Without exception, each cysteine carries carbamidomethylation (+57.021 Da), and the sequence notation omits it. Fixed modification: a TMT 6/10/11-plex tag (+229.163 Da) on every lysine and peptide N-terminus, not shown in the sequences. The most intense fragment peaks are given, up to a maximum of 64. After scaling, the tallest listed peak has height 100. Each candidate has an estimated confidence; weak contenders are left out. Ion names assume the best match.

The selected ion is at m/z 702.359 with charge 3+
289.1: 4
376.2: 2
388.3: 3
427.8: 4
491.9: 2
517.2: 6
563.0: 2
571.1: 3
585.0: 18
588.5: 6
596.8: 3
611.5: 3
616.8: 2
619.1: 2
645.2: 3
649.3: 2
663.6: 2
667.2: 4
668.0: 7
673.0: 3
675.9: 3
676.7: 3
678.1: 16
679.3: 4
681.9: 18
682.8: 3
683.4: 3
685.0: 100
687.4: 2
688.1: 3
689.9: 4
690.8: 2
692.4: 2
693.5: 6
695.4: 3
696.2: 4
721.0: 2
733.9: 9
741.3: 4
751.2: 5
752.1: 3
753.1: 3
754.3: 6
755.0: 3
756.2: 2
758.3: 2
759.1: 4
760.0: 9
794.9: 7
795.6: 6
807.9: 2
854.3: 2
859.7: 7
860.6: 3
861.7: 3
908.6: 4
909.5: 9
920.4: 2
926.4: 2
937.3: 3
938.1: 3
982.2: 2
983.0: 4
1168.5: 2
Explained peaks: 388.3 [y3] | 517.2 [y4] | 751.2 [y6] | 937.3 [y7] | 741.3 [b5] | 854.3 [b6] | 1168.5 [b8] | 585.0 [b8 2+] | 678.1 [b9 2+] | 752.1 [y6 isotope]
Assignment: SPTPEIQWWYAEVNR [90%]
PTMs: only the fixed ones
Molecular formula: C95[13C]4H142N23[15N]O27
Monoisotopic mass: 2104.0581 Da
Cleavages seen: 6 of 14
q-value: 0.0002

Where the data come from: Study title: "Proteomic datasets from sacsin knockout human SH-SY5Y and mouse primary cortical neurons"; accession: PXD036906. The material is from Mus musculus. The peptides come from proteins digested with trypsin. Peptides were fragmented with CID. Fragment m/z values are accurate only to about 0.5.